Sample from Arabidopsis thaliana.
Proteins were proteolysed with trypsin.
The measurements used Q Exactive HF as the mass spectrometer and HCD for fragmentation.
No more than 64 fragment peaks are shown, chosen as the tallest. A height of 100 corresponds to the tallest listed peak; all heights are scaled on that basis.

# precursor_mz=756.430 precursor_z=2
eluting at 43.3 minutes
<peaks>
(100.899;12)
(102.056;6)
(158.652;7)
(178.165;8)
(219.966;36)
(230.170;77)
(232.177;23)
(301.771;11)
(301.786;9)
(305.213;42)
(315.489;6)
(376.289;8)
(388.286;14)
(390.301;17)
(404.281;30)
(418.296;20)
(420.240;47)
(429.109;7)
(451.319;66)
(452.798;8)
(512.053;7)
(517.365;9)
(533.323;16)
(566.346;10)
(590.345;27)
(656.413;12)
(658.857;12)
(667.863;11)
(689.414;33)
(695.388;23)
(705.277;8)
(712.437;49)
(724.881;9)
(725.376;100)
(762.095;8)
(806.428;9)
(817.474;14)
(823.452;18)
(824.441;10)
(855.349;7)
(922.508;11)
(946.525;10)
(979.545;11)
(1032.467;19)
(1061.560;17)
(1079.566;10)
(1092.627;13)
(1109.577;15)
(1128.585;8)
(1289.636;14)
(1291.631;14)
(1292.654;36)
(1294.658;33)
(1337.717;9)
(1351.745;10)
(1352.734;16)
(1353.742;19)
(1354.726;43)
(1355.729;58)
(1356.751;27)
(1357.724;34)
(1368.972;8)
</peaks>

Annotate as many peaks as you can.
451.319 = y1 +K[TMTpro], 566.346 = y2 +D, 695.388 = y3 +E, 823.452 = y4 +Q, 922.508 = y5 +V, 979.545 = y6 +G, 1092.627 = y7 +L, 420.240 = b1 +[TMTpro]-D, 533.323 = b2 +L, 590.345 = b3 +G, 689.414 = b4 +V, 817.474 = b5 +Q, 946.525 = b6 +E, 806.428 = y4-17, 102.056 = imm E, 305.213 = cleaved tag

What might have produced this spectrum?
[TMTpro]-DLGVQEDK[TMTpro]
How sure: 99%

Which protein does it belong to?
Non-specific lipid transfer protein GPI-anchored 1 (LTPG1, Q9C7F7), residues 91 to 98; the same sequence is also encoded elsewhere (other genes: 1).

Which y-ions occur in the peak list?
y1, y2, y3, y4, y5, y6 and y7.

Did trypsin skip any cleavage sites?
The peptide contains none.